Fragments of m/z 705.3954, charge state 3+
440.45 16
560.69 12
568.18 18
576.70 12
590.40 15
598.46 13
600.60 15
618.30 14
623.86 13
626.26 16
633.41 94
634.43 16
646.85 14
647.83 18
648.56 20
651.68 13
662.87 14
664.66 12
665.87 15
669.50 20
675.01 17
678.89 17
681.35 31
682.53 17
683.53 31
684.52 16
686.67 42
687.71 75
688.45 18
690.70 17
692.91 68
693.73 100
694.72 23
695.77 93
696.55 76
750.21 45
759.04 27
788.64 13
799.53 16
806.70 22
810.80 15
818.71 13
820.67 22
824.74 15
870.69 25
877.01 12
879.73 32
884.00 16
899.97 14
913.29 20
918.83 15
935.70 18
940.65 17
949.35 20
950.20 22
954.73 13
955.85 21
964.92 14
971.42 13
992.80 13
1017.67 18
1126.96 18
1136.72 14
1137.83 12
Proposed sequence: VGSIQLPLGVIGTPLEM[+15.9949]AFR
Conf.: moderate
Peak identities:
  669.50 y5
  759.04 y14^2+
  598.46 b6
  695.77 b7
  964.92 b10
  568.18 b12^2+
  879.73 y7 or y16^2+

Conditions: Species of origin: Selaginella moellendorffii. Sample conditions: run type: fraction series; material: green tissue; extract: native protein extract, size exclusion chromatography; fraction: SEC fraction 20. Proteolysis was carried out with trypsin. The instrument in this experiment was Orbitrap Fusion Lumos. MS2 resolution: low (0.5 m/z tolerance).